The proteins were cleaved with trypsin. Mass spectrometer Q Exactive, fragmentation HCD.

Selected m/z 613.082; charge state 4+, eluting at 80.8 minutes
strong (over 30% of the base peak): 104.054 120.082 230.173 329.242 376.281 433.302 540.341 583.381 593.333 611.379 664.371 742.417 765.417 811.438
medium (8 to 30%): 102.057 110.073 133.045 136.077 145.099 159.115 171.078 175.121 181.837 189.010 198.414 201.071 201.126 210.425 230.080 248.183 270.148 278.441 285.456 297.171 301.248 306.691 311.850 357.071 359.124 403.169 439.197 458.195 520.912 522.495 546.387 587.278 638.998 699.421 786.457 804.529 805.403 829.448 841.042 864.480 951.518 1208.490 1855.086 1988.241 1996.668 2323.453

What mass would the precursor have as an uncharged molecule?
It is 2448.299 Da, since (m/z − 1.00728) × 4 gives that value.

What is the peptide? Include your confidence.
1. [TMT6plex]-VPNAMSVNDEVLSVTAC[Carbamidomethyl]GK[TMT6plex] - 99%

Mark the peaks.
imm. E: 102.057
imm. M: 104.054
imm. C(cam): 133.045
internal-LS: 201.126
internal-ND: 230.080
whole tag: 230.173
y3^2: 297.171
a1: 301.248
b1: 329.242
internal-NDE: 359.124
y1: 376.281
y2: 433.302
internal-VNDE: 458.195
b3: 540.341
a4: 583.381
y3: 593.333
b4: 611.379
y4: 664.371
b5: 742.417
y5: 765.417
b6-18: 811.438
b6: 829.448
y6: 864.480
y7: 951.518

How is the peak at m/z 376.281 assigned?
m/z: 376.281 | Ion: y1 | Description: the last residue (K), charge 1+

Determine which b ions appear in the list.
b1, b3, b4, b5 and b6.

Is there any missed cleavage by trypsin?
No missed sites.

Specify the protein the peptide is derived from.
Murinoglobulin-1 (Mug1, P28665, Mus musculus), residues 235 to 253.